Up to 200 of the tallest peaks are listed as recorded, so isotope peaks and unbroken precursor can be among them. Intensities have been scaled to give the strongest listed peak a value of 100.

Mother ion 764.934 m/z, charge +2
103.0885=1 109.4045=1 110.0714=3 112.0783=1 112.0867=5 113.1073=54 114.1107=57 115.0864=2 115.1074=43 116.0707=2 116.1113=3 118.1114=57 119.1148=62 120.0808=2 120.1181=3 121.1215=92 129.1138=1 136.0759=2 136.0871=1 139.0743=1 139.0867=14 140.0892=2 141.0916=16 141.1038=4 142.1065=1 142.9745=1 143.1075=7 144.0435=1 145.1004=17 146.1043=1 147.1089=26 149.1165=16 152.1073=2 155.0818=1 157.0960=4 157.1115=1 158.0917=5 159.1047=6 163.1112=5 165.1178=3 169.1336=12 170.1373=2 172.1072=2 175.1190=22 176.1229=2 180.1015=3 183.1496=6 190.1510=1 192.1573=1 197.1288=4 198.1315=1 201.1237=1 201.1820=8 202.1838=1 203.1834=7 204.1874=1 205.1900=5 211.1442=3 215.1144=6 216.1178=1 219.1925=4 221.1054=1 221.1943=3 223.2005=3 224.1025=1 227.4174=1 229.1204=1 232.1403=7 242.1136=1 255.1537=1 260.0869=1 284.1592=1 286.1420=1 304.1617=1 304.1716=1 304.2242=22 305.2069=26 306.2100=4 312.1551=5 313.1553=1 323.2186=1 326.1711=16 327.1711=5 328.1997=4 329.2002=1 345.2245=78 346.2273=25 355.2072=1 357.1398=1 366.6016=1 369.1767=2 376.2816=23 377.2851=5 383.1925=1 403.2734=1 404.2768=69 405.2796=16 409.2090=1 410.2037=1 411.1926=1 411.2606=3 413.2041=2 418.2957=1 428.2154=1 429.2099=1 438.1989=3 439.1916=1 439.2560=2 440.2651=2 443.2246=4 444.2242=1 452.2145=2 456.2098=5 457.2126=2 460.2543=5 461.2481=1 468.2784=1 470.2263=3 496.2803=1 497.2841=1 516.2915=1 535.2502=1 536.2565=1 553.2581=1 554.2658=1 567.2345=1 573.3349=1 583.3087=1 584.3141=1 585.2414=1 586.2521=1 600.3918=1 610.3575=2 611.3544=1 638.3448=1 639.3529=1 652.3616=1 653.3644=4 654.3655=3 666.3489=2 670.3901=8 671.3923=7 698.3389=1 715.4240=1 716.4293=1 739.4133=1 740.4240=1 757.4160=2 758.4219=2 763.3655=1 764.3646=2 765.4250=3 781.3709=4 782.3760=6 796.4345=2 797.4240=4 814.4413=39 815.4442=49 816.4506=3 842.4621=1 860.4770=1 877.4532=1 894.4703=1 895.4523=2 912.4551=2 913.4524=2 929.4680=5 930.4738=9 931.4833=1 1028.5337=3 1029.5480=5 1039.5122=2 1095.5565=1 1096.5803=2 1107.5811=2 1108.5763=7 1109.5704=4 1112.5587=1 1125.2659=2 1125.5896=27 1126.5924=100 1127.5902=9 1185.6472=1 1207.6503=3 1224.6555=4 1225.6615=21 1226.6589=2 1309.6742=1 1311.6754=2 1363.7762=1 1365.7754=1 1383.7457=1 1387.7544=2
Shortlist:
1. [iTRAQ8plex]-VPVDGSPIDIGR [almost certain, 99%]
PTMs: an iTRAQ 8-plex tag on the N-terminus
Formula: C60[13C]7H113N18[15N]O21
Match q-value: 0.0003
Order not fixed by the main ion series: none
Peak identities: 175.12 [y1]; 232.14 [y2]; 345.22 [y3]; 460.25 [y4]; 573.33 [y5]; 670.39 [y6]; 757.42 [y7]; 814.44 [y8]; 929.47 [y9]; 1028.53 [y10]; 1125.59 [y11]; 404.28 [b1]; 715.42 [b4]; 158.09 [y1-NH3]; 215.11 [y2-NH3]; 328.20 [y3-NH3]; 443.22 [y4-NH3]; 653.36 [y6-NH3]; 739.41 [y7-H2O]; 796.43 [y8-H2O]; 1107.58 [y11-H2O]; 376.28 [a1]; 224.10 [internal GSP-H2O]; 242.11 [internal GSP]; 260.09 [internal DGS]; 286.14 [internal DIG]; 312.16 [internal PVD]; 326.17 [internal PID]; 357.14 [internal DGSP]; 369.18 [internal PVDG]; 413.20 [internal SPID]; 439.26 [internal PIDI]; 456.21 [internal PVDGS]; 496.28 [internal PIDIG]; 553.26 [internal PVDGSP]; 112.09 [Imm-R-NH3]; 129.11 [Imm-R]; 113.11 [reporter]; 114.11 [reporter]; 115.11 [reporter]; 116.11 [reporter]; 118.11 [reporter]; 119.11 [reporter]; 120.12 [reporter]; 121.12 [reporter]; 176.12 [y1 isotope]; 216.12 [y2-NH3 isotope]; 313.16 [internal PVD isotope]; 327.17 [internal PID isotope]; 329.20 [y3-NH3 isotope]; 346.23 [y3 isotope]; 377.29 [a1 isotope]; 405.28 [b1 isotope]; 444.22 [y4-NH3 isotope]; 457.21 [internal PVDGS isotope]; 654.37 [y6-NH3 isotope]; 671.39 [y6 isotope]; 758.42 [y7 isotope]

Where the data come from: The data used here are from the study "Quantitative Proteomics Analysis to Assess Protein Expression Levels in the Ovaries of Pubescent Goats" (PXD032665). Sample species: Capra hircus. Experimental condition: strain: Anhui white goat; material: ovary; itraq mix: prepubertal and pubertal ovaries. The peptides come from proteins digested with trypsin. Mass spectrometer: Q Exactive HF.